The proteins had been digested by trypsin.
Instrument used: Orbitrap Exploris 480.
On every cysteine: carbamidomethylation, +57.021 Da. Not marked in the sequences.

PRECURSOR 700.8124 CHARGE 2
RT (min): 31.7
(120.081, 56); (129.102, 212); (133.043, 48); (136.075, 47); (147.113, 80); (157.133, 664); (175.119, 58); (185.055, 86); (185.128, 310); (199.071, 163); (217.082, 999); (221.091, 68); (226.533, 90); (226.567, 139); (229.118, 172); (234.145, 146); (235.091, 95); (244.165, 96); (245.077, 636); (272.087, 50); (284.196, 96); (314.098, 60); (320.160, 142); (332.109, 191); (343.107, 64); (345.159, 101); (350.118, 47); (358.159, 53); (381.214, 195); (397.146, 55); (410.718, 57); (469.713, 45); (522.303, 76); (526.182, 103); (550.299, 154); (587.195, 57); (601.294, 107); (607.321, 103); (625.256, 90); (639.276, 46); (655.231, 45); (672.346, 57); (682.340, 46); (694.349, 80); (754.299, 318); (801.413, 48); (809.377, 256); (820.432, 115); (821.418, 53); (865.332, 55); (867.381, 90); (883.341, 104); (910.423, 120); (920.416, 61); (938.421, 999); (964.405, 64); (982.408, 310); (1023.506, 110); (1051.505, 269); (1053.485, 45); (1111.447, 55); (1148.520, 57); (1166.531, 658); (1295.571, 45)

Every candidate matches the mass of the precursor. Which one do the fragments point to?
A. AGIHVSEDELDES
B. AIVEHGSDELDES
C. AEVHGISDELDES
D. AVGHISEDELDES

Option B: AIVEHGSDELDES.

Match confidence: 0.99
Peak annotations: y2 = 235.09 | y3 = 350.12 | b2 = 185.13 | b3 = 284.20 | b5 = 550.30 | b6 = 607.32 | b7 = 694.35 | b8 = 809.38 | b9 = 938.42 | b9^2 = 469.71 | b10 = 1051.51 | b11 = 1166.53 | b12 = 1295.57 | y2-18 = 217.08 | y3-18 = 332.11 | b9-18 = 920.42 | b11-18 = 1148.52 | a2 = 157.13 | a5 = 522.30 | a9 = 910.42 | a10 = 1023.51 | internal VE = 229.12 | internal DE = 245.08 | internal DEL = 358.16 | internal HGSD = 397.15